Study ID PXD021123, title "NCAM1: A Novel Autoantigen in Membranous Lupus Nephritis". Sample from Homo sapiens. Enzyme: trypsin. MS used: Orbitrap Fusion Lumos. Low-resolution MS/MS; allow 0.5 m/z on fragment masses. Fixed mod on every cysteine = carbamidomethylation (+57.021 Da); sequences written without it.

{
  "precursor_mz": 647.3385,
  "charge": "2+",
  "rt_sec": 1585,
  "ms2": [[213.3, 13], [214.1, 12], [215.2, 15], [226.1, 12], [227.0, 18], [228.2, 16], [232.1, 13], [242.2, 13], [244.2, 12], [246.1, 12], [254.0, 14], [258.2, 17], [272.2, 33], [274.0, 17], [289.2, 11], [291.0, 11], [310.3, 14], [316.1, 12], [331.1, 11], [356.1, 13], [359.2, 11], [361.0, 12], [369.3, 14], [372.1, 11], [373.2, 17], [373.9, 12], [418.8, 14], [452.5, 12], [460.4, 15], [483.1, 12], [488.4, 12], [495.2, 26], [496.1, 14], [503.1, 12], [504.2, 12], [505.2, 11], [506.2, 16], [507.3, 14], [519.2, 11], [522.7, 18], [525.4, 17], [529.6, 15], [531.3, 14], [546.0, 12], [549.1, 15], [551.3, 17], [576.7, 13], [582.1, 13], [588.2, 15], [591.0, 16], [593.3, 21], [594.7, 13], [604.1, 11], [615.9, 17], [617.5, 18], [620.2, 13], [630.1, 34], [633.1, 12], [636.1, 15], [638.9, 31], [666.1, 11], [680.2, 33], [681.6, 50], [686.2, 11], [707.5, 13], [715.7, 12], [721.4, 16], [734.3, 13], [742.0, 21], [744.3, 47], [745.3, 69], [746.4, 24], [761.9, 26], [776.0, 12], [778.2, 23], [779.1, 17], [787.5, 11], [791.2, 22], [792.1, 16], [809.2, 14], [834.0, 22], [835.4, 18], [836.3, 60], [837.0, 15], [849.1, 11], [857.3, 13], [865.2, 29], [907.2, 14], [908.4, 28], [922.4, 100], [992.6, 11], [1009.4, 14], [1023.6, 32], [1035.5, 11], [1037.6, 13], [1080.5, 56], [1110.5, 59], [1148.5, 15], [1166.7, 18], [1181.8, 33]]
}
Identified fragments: 272.2: y2 +PR, 460.4: y4 +TS, 258.2: b2 +RT, 506.2: b4 +TM(ox), 359.2: y3 or b3
Assignment: RTTM(ox)ATRTSPR
P(correct): 70%
Next best: none close